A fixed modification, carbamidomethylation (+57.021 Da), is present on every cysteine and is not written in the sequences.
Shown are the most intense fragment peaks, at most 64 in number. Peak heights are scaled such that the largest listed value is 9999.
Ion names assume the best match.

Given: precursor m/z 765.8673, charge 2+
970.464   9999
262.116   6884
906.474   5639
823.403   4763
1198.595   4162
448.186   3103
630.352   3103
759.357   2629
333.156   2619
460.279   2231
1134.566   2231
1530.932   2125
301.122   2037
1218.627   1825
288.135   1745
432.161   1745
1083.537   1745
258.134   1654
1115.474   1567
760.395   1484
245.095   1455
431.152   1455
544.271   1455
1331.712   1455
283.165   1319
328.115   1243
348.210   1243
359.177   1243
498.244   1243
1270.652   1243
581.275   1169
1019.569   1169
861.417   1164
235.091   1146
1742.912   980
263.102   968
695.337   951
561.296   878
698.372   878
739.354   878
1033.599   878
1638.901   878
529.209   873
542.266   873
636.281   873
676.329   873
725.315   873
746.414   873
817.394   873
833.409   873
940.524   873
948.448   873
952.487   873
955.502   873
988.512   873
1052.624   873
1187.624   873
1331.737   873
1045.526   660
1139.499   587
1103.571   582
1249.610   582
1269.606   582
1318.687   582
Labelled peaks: 245.095 b2-NH3 | 262.116 b2 | 333.156 b3 | 431.152 b4-NH3 | 448.186 b4 | 460.279 y4 | 542.266 y9^2 | 676.329 y6-H2O | 970.464 y8 | 1083.537 y9 | 1134.566 y10-CH4SO | 1269.606 y11
Potential peptides:
1. FNADIFESM[+15.9949]LAEK | high, 90%
Theoretical neutral mass: 1529.7072 Da; Mass error: +8.4 ppm; Bonds covered: 5 of 12; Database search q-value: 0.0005; Neutral mass: 1529.720 Da; Residues whose order the peaks leave open: F1-N2, F6-M9, L10-K13

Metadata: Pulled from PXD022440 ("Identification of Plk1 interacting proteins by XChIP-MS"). The specimen is from Xenopus laevis. Sample details: material: chromatin immunoprecipitate from sperm nuclei replicated in egg extract; extract: formaldehyde cross-linked chromatin immunoprecipitation, in-gel tryptic digest. Digestion: trypsin. The experiment used TripleTOF 4600 as its mass spectrometer.